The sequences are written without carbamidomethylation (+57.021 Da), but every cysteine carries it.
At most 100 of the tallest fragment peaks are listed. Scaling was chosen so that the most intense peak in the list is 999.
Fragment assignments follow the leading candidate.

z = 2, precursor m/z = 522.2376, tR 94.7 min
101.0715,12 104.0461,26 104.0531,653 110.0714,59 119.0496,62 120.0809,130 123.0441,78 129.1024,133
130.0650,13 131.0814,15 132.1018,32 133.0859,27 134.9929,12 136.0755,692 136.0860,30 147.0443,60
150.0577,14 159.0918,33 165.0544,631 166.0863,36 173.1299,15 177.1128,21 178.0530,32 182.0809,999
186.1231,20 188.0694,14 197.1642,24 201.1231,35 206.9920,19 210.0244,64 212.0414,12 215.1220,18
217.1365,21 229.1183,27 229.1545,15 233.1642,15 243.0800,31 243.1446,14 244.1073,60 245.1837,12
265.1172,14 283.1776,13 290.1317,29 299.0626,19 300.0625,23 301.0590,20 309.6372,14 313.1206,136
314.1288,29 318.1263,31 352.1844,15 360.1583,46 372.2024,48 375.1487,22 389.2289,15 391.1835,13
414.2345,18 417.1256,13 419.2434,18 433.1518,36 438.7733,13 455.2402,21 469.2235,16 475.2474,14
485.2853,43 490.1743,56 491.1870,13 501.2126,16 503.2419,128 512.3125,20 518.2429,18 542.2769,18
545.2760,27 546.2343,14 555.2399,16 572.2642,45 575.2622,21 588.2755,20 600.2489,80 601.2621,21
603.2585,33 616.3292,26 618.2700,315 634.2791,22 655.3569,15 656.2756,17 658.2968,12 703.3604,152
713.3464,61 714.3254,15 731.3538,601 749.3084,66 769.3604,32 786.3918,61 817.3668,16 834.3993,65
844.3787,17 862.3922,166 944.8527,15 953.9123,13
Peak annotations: y1 = 182.0809, Y immonium = 136.0755, M immonium = 104.0531, b6 = 731.3538, b5 = 618.2700, b7 = 862.3922, a6 = 703.3604, y2 = 313.1206, b4 = 503.2419, a7 = 834.3993, b6-H2O = 713.3464, int GW = 244.1073, int GWMD = 490.1743, b3 = 372.2024, int MDI = 360.1583, int WMD = 433.1518, int DI-CO = 201.1231, W immonium = 159.0918, int WM = 318.1263, int WM-CO = 290.1317, int DI = 229.1183, int GWM = 375.1487, b2 = 186.1231, b7-H2O = 844.3787, b6-NH3 = 714.3254, a4 = 475.2474, b5²⁺ = 309.6372, int WMDI = 546.2343
Likeliest peptide: KGWMDIMY [high]
Theoretical neutral mass: 1042.4616 Da
Precursor mass error: -0.9 ppm
Share of listed intensity explained: 63%
Cleavages seen: 6 of 7
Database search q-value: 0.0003
Precursor neutral mass: 1042.461 Da
Residues whose order the peaks leave open: K1-G2

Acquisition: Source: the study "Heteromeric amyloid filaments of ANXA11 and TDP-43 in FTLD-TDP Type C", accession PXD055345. The sample was obtained from Homo sapiens. Sample conditions: material: prefrontal cortex, sarkosyl-insoluble filament extract; clinical group: FTLD-TDP type C; extract: sarkosyl-insoluble, chymotrypsin digest; fraction: 1. The protease used was chymotrypsin. Setup: Q Exactive Plus, HCD.